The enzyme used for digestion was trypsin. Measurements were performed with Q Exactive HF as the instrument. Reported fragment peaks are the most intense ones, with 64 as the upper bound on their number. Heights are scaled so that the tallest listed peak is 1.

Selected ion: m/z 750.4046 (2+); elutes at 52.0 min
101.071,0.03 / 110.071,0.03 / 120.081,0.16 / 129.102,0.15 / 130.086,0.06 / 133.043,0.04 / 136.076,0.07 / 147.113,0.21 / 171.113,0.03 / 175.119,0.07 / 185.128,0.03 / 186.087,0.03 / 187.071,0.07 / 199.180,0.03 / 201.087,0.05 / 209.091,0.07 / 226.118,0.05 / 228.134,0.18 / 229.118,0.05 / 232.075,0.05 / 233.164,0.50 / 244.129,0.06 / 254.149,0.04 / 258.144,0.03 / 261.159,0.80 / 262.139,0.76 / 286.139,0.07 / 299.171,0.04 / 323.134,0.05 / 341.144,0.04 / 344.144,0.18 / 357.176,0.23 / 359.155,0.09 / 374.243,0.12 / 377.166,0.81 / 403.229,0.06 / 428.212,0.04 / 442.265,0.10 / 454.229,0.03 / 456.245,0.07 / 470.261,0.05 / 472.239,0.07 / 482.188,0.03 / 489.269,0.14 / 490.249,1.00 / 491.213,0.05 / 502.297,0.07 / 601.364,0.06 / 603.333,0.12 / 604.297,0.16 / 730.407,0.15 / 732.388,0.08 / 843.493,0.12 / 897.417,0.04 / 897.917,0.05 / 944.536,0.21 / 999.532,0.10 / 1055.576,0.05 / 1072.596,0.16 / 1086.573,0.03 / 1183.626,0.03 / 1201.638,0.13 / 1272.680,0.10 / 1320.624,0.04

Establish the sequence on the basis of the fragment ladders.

The precursor ion (m/z 750.4046, charge 2+) has a neutral mass of 1498.795 Da.

Start at 19.018 (water plus a proton) and follow the y series from the C-terminus:
y1 175.119: +156.101 = R
y3 403.229: +228.110 = a gap consistent with D + L/I, or E + V, or M + P
y4 502.297: +99.068 = V
y5 601.364: +99.067 = V
y6 730.407: +129.043 = E
y7 843.493: +113.086 = L/I
y8 944.536: +101.043 = T
y9 1072.596: +128.060 = Q
y10 1201.638: +129.042 = E
y11 1272.680: +71.042 = A
Subtracting the last y ion from MH+: 227.12 = a gap consistent with A + R, or L/I + N, or Q + V

b ladder, read from the N-terminal end, beginning with a proton (1.007):
b? 228.134: +227.127 = a gap consistent with A + R, or L/I + N, or Q + V
b? 299.171: +71.037 = A
b? 428.212: +129.041 = E

The steps fix (227.127 Da)AEQTLEVV(228.110 Da)R, where a mass stands for residues that they leave open. Mass does not tell L from I, so L stands for either.

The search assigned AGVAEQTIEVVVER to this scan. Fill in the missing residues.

- AGV: calculated 227.127, observed 227.127
- VE: calculated 228.111, observed 228.110
Its calculated mass is 1498.799 Da, and the precursor gives 1498.795.

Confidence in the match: confident
Fragment annotation: 101.071 a2, 175.119 y1, 228.134 b3, 299.171 b4, 403.229 y3, 428.212 b5, 502.297 y4, 601.364 y5, 730.407 y6, 843.493 y7, 944.536 y8, 1055.576 y9-NH3, 1072.596 y9, 1183.626 y10-H2O, 1201.638 y10, 1272.680 y11